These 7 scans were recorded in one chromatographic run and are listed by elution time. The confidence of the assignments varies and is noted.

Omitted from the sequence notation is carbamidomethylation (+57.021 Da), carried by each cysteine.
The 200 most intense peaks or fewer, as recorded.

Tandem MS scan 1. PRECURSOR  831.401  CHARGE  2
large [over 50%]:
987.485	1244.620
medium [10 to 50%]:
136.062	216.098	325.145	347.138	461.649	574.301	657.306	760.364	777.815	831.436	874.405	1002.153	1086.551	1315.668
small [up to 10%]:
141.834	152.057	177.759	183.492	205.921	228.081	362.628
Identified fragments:
y9	987.485
y12	1244.620
b3	216.098
y8	874.405
y13	1315.668
y10	1086.551
y7	760.364
b8-H2O	657.306
y5	574.301
b4	347.138
Suggested sequence: SGAMAGTVLNDANNQAK - almost certain, 99%
Backbone bonds with an ion: 8 of 16
Order taken from the database: S1-A3, G6-T7, D11-A12, N13-K17

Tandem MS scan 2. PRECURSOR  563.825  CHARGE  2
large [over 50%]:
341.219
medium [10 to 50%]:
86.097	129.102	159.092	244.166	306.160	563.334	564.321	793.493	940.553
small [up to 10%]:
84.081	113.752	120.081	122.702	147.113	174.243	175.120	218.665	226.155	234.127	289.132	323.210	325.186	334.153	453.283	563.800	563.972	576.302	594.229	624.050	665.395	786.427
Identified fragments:
y3	341.219
y2	244.166
y8	940.553
y7	793.493
immonium W	159.092
y1-H2O	129.102
a2	306.160
immonium L/I	86.097
b6	786.427
immonium K-NH3	84.081
y6	665.395
b4	576.302
y1	147.113
int(KNPI)	453.283
y2-H2O	226.155
immonium F	120.081
y3-H2O	323.210
int(NPI)	325.186
b2	334.153
Suggested sequence: WFKNPIPPK - almost certain, 99%
Backbone bonds with an ion: 7 of 8
Order taken from the database: P5-I6

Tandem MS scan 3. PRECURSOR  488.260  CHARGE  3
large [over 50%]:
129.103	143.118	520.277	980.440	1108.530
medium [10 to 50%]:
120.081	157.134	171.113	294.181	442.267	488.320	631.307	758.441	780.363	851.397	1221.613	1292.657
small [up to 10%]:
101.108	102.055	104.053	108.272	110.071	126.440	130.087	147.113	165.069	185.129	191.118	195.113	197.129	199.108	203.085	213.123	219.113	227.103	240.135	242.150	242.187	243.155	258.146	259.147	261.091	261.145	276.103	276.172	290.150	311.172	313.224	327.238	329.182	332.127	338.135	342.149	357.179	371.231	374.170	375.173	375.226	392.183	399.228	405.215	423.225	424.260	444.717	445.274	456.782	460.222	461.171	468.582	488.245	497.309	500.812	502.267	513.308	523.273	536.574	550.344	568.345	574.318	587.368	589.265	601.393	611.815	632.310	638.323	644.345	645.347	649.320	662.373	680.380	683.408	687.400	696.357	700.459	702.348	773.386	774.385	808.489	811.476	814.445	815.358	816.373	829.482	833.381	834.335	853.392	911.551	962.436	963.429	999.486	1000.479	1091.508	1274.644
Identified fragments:
a2	143.118
y4	520.277
y8	980.440
y9	1108.530
y1-H2O	129.103
y11	1292.657
y7	851.397
y2	294.181
b2	171.113
immonium F	120.081
y6	780.363
int(AL-CO)	157.134
int(ALKE)	442.267
y5-H2O	631.307
y10	1221.613
y1	147.113
y5	649.320
int(PEF)	374.170
int(EP)	227.103
y9-NH3	1091.508
y8-H2O	962.436
immonium E	102.055
b7	683.408
y1-NH3	130.087
b3	242.150
y2-H2O	276.172
int(LK)	242.187
immonium M	104.053
int(AL)	185.129
y11-H2O	1274.644
int(KE)	258.146
int(KE-H2O)	240.135
y3-H2O	405.215
int(ALK)	313.224
y7-H2O	833.381
b8	814.445
int(EAME)	461.171
y4-H2O	502.267
y3	423.225
int(KEAM)	460.222
int(ME)	261.091
int(EP-CO)	199.108
int(EAM)	332.127
int(KEA)	329.182
int(LKE)	371.231
int(AM)	203.085
immonium K	101.108
int(KEA-H2O)	311.172
int(KE) 13C	259.147
int(PEF) 13C	375.173
b3 13C	243.155
y11-NH3(2+)	638.323
y5-H2O 13C	632.310
Suggested sequence: AVALKEAMEPEFK - almost certain, 99%
Backbone bonds with an ion: 11 of 12
Order taken from the database: A1-V2

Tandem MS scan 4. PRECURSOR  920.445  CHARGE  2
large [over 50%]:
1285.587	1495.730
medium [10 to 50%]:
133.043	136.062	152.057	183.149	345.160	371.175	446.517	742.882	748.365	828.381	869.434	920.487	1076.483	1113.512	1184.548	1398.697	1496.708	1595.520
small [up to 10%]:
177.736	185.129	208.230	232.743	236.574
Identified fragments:
y12	1285.587
y14	1495.730
b3	345.160
y14(2+)	748.365
y11	1184.548
immonium C(cam)	133.043
y13	1398.697
y10	1113.512
y8	869.434
int(CPI)	371.175
y15(2+)	828.381
b2	185.129
Suggested sequence: LACPITAEDTSGSLYNK - highly likely, 90%
Backbone bonds with an ion: 7 of 16
Order taken from the database: L1-A2, E8-D9, T10-K17

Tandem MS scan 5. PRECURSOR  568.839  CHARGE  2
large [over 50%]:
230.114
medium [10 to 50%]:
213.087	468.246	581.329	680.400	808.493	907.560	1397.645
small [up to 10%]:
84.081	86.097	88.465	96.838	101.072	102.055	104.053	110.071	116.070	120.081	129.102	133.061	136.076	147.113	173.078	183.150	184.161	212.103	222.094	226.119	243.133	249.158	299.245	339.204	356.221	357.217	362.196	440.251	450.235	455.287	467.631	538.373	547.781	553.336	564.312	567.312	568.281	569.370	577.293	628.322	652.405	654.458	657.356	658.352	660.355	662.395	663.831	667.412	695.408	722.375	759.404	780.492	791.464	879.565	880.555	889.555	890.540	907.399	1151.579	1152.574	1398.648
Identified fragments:
b3	230.114
y8	907.560
y6	680.400
y7	808.493
immonium L/I	86.097
y1-H2O	129.102
y8-NH3	890.540
immonium K-NH3	84.081
y8-H2O	889.555
immonium Y	136.076
y7-NH3	791.464
y6-H2O	662.395
b3-H2O	212.103
b5-NH3	440.251
y1	147.113
Suggested sequence: AASVKGLLYSK - highly likely, 90%
Backbone bonds with an ion: 4 of 10
Order taken from the database: A1-S3, G6-S10

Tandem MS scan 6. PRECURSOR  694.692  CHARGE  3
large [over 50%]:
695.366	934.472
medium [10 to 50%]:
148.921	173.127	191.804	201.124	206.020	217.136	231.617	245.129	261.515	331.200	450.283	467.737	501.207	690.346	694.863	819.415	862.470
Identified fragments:
y8	934.472
b8	862.470
y6	690.346
y3	331.200
y8(2+)	467.737
y7-H2O	819.415
int(PF-CO)	217.136
int(SL)	201.124
int(PF)	245.129
int(SL-CO)	173.127
Suggested sequence: KFTGEVSLTGQPFVMEPSK - about even, 60%; or anything else - about even, 40%

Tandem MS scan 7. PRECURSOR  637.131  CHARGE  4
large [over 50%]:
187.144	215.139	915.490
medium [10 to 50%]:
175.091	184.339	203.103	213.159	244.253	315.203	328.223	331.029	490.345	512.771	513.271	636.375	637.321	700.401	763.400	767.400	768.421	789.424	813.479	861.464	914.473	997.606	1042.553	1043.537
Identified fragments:
a2	187.144
b2	215.139
y3	315.203
y7	700.401
y8	813.479
y10	997.606
b3	328.223
int(LV)	213.159
Suggested sequence: TLLVGVIKPESPATAAAILAAKDPAK - highly likely, 90%
Backbone bonds with an ion: 6 of 25
Order taken from the database: T1-L2, V4-A16, A17-I18, A20-D23, P24-K26

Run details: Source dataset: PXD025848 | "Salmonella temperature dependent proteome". The sample was prepared from Salmonella enterica subsp. enterica serovar Typhimurium str. 14028S. The study examines how Salmonella Typhimurium adapts its proteome to growth outside the host, combining nutrient-rich (LB) or minimal (PCN) medium with growth temperatures from 8 °C to 37 °C. Whole-cell lysates of wild-type cultures at late-log phase were analysed by label-free quantification, with three biological replicates per condition. Each lower temperature was compared with 37 °C in the same medium. Sample conditions: strain: 14028s (NCTC 12023); genotype: wild type; material: whole cell lysate; treatment: growth temperature 20 °C; medium: LB medium. The protease here was trypsin. Acquisition was done on Q Exactive.